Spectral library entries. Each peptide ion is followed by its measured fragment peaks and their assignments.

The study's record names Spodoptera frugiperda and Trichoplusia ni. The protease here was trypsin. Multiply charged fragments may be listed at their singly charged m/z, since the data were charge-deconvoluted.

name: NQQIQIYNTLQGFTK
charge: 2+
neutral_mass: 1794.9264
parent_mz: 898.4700
masses: [110.072, 120.081, 129.102, 132.077, 133.043, 136.076, 147.113, 175.119, 197.129, 199.181, 216.099, 217.082, 226.082, 227.176, 228.134, 242.150, 243.109, 243.134, 248.160, 253.093, 272.173, 298.140, 337.113, 341.217, 354.141, 371.168, 452.251, 461.216, 484.252, 574.297, 580.314, 611.796, 769.347, 807.360, 842.883, 908.488, 1071.550, 1184.625, 1285.602, 1312.690]
heights: [100, 38, 52, 32, 18, 43, 26, 35, 16, 31, 14, 17, 29, 21, 21, 25, 65, 17, 15, 36, 19, 21, 16, 19, 22, 77, 28, 34, 17, 16, 15, 14, 37, 18, 19, 14, 35, 18, 16, 17]
ann: [null, "immonium F", "y1-18", null, null, "immonium Y", "y1", null, null, null, "internal NT", null, "b2-17", null, null, "internal QI", "b2", null, "y2", null, null, null, null, null, "b3-17", "b3", "y4", null, "b4", null, "y5", null, null, null, null, "y8", "y9", "y10", null, "y11"]
Estimated probability: 0.99

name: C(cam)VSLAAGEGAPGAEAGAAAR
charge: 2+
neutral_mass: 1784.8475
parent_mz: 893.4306
masses: [133.043, 169.097, 175.119, 179.049, 201.123, 232.111, 251.151, 260.106, 272.160, 280.096, 282.180, 283.140, 284.162, 311.171, 325.187, 329.128, 347.138, 353.216, 371.227, 382.210, 400.220, 424.257, 440.253, 442.213, 445.253, 516.289, 531.259, 853.416, 870.442, 885.443, 941.480, 998.501, 1127.545, 1184.566, 1255.602, 1326.640, 1412.682, 1439.722, 1526.755, 1787.930]
heights: [14, 5, 14, 5, 5, 37, 8, 25, 8, 7, 5, 5, 6, 8, 6, 33, 26, 6, 7, 12, 6, 6, 5, 12, 5, 15, 5, 7, 100, 5, 12, 51, 14, 63, 56, 36, 6, 7, 11, 7]
ann: ["a1", "internal AP", "y1", null, "internal SL", "a2", null, "b2", "internal SLA", null, null, "internal GAPG", null, null, null, "b3-18", "b3", null, "internal VSLA", null, null, null, null, "b4-18", "y5", "y6", "b5", "y10-17", "y10", null, "y11", "y12", "y13", "y14", "y15", "y16", null, "y17", "y18", null]
Estimated probability: 0.99

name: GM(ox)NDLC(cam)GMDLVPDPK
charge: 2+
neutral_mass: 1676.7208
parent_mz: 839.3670
masses: [113.071, 124.040, 129.102, 141.066, 147.113, 188.038, 205.064, 213.087, 226.155, 230.077, 244.166, 255.109, 273.124, 304.096, 319.107, 335.099, 343.162, 353.109, 359.192, 370.136, 377.112, 417.109, 417.179, 434.134, 456.245, 464.126, 466.193, 502.196, 516.250, 519.225, 530.193, 547.219, 549.217, 555.314, 577.212, 668.398, 676.280, 783.424, 971.487, 1131.517]
heights: [2, 17, 9, 3, 7, 10, 13, 3, 12, 5, 100, 3, 3, 2, 3, 3, 4, 3, 3, 4, 2, 3, 3, 8, 42, 6, 4, 6, 4, 3, 3, 3, 2, 6, 5, 3, 5, 3, 8, 6]
ann: [null, null, "y1-18", "b2-64", "y1", null, "b2", "internal PD", "y2-18", "internal ND", "y2", "b3-64", null, "internal GMD", "b3", null, "internal NDL", null, "y3", "b4-64", "internal M(ox)ND", "b4-17", "internal GMDL", "b4", "y4", "internal C(cam)GMD", null, null, null, "a5", "b5-17", "b5", null, "y5", null, "y6", null, "y7", "y9", "y10"]
Estimated probability: 0.99

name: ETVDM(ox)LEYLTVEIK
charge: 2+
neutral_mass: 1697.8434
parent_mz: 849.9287
masses: [110.072, 120.081, 129.102, 130.086, 136.076, 147.113, 173.129, 175.119, 185.092, 195.076, 201.124, 202.082, 213.087, 215.139, 227.103, 231.098, 233.130, 243.133, 260.197, 263.070, 279.135, 294.144, 312.154, 326.169, 339.203, 371.229, 376.151, 389.240, 425.240, 427.182, 439.274, 488.307, 572.304, 574.219, 589.358, 702.446, 865.505, 968.456, 994.550, 1107.635]
heights: [45, 76, 56, 38, 66, 83, 29, 47, 31, 31, 40, 30, 100, 34, 26, 32, 44, 33, 69, 74, 34, 26, 38, 56, 47, 51, 41, 28, 25, 67, 28, 32, 96, 38, 40, 29, 53, 28, 69, 41]
ann: [null, null, "y1-18", "y1-17", "immonium Y", "y1", "internal TV-28", null, null, null, "internal TV", null, "b2-18", "internal LT", null, "b2", null, "internal LE", "y2", "internal DM(ox)", null, null, "b3-18", null, null, "y3-18", null, "y3", null, "b4-18", null, "y4", null, "b5-18", "y5", "y6", "y7", null, "y8", "y9"]
Estimated probability: 0.99

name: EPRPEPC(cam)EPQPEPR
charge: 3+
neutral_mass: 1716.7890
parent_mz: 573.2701
masses: [115.087, 129.102, 133.043, 136.076, 147.113, 167.082, 175.119, 198.124, 209.092, 226.119, 227.103, 249.160, 249.637, 255.145, 258.090, 272.172, 365.193, 387.134, 480.258, 498.268, 534.231, 563.295, 591.289, 609.299, 688.340, 706.355, 723.379, 753.306, 757.364, 775.375, 838.387, 848.371, 866.382, 868.335, 949.419, 967.430, 977.415, 981.418, 995.426, 1147.573]
heights: [39, 15, 10, 79, 8, 9, 15, 11, 9, 39, 10, 37, 8, 20, 8, 90, 15, 11, 9, 99, 10, 10, 76, 25, 14, 11, 100, 11, 21, 8, 21, 10, 20, 34, 13, 14, 14, 9, 19, 16]
ann: [null, null, "immonium C(cam)", null, null, null, "y1", "internal PQ-28", "b2-18", "internal PQ", "b2", null, "y4^2+", "y2-17", "internal PC(cam)", "y2", "b3-18", "internal EPC(cam)", "b4", "y4", null, null, "b5-18", "b5", "b6-18", "b6", "y6", null, null, null, "a7", "b7-18", "b7", null, null, "a8", "b8-18", null, "b8", null]
Estimated probability: 0.99

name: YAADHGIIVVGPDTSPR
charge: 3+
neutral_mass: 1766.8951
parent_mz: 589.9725
masses: [110.072, 127.087, 136.076, 143.118, 155.082, 171.149, 175.119, 185.092, 207.113, 213.087, 223.108, 255.145, 270.108, 272.172, 359.204, 460.252, 494.237, 530.237, 557.267, 558.231, 565.274, 575.279, 615.252, 642.371, 654.320, 661.330, 672.331, 678.358, 700.341, 711.345, 728.336, 729.350, 777.426, 813.424, 828.420, 841.420, 912.494, 927.489, 940.488, 967.552]
heights: [9, 14, 30, 6, 8, 5, 8, 5, 6, 9, 8, 15, 8, 10, 11, 69, 5, 5, 5, 9, 6, 38, 27, 10, 12, 7, 84, 7, 28, 5, 36, 100, 5, 16, 33, 54, 7, 6, 28, 7]
ann: ["immonium H", "internal GP-28", "immonium Y", null, "internal GP", null, "y1", "internal SP", "a2", "internal PD", null, "y2-17", "internal GPD", "y2", "y3", "y4", null, "a5", "y5-18", "b5", null, "y5", "b6", null, "y6-18", null, "y6", null, "a7", "y7-18", "b7", "y7", null, "a8", "y8", "b8", "a9", "y9", "b9", null]
Estimated probability: 0.99